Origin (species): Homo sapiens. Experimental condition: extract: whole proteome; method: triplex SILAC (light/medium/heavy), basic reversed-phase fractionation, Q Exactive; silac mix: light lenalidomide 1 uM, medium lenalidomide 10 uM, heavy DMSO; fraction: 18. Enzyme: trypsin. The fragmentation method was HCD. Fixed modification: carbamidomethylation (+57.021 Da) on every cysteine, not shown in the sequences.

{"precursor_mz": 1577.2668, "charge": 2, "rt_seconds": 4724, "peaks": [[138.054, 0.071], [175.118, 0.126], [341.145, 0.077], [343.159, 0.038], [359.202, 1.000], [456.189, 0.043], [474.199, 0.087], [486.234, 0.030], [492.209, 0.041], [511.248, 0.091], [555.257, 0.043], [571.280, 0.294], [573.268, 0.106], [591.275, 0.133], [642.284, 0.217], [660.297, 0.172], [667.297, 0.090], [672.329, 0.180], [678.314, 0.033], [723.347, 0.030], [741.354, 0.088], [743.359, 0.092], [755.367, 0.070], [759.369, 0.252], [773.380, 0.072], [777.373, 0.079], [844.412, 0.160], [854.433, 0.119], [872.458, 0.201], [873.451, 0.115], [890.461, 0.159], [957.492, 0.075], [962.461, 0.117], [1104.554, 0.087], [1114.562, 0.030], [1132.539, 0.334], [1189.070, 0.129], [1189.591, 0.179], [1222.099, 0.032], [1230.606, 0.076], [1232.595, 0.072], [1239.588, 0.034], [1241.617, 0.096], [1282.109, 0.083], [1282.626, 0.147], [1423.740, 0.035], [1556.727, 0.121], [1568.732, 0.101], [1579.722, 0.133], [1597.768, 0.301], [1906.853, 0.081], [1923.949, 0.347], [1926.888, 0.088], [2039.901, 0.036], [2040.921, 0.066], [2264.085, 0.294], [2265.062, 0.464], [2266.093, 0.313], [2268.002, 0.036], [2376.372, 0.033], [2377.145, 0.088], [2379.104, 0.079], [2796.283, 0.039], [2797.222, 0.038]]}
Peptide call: TTASMVSVLPQDPTQPCVHFLTATPDPSR, 99%
Mods: only the fixed ones
Mass error: -2.5 ppm
Explained intensity: 66%
Bonds covered: 16 of 28
Protein: Secernin-2 (SCRN2, Q96FV2)
Protein positions: 285-313
Protein's organism: Homo sapiens
Neutral mass: 3152.519 Da
Order not shown by the fragments: T1-M5, P10-D12, P13-Q15, P16-V18, P25-D26, P27-S28
Peaks accounted for: 175.118 is y1, 341.145 is PQD internal, 343.159 is b4-H2O, 359.202 is y3, 474.199 is b5-H2O, 492.209 is b5, 571.280 is y5, 573.268 is b6-H2O, 591.275 is b6, 660.297 is b7-H2O, 667.297 is PQDPTQ internal, 672.329 is y6, 678.314 is b7, 743.359 is y7, 759.369 is b8-H2O, 777.373 is b8, 844.412 is y8, 872.458 is b9-H2O, 890.461 is b9, 957.492 is y9, 962.461 is y17++, 1104.554 is y10, 1132.539 is y20++, 1189.070 is y21++, 1230.606 is b12, 1232.595 is b23-H2O++, 1241.617 is y11, 1282.109 is y23++, 1556.727 is b15, 1568.732 is prec-NH3++, 1597.768 is y14, 1923.949 is y17, 2264.085 is y20, 2377.145 is y21